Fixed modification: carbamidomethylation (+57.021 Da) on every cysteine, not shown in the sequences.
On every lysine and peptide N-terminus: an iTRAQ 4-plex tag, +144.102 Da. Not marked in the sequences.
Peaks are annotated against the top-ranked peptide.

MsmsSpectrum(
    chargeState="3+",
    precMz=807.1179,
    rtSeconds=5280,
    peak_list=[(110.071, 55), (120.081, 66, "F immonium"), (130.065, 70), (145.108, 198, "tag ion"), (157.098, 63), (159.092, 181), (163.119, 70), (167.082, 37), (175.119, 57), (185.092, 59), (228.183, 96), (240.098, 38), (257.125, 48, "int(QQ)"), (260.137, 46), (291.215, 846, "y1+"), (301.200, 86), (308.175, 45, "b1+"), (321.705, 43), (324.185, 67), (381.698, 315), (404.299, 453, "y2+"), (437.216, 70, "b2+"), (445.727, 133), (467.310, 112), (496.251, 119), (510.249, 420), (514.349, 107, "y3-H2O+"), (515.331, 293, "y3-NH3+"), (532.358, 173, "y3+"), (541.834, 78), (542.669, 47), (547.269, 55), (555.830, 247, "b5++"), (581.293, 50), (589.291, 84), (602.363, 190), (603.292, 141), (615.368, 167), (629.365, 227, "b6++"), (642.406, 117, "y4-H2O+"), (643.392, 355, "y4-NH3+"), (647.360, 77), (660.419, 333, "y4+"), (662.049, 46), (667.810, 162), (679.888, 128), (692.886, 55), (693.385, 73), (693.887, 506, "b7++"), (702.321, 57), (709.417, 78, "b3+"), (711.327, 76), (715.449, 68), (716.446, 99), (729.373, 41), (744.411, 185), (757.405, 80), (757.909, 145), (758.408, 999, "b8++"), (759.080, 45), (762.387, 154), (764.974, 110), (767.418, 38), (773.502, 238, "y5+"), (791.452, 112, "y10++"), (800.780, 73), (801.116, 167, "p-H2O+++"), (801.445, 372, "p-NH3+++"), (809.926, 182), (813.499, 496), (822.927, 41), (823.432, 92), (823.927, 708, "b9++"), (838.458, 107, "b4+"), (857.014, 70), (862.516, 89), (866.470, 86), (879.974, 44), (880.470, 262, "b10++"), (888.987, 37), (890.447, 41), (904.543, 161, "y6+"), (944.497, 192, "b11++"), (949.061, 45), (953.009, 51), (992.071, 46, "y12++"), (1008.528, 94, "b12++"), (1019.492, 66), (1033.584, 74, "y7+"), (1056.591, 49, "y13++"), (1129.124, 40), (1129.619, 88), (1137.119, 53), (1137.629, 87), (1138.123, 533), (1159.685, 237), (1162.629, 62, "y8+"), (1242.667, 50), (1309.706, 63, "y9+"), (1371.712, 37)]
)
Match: YEKEKFEEMIQQIK
Conf.: 99%
Calculated mass: 2418.3316 Da
Matched intensity: 53%
Bonds covered: 13 of 13
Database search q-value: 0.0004
Protein: T-complex protein 1 subunit epsilon (CCT5, P48643)
Protein positions: 280-293
Taxon: Homo sapiens
Neutral mass: 2418.332 Da
Residues whose order the peaks leave open: none

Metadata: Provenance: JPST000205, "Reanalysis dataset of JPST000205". Species: Homo sapiens. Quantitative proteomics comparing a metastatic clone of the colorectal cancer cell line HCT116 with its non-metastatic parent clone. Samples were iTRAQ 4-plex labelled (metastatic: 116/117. Experimental condition: strain: HCT116; material: cells; health: colorectal cancer; itraq mix: metastatic clone (116, 117) vs non-metastatic parent clone (114, 115). Enzyme used for proteolysis: trypsin. Run on LTQ Orbitrap Velos.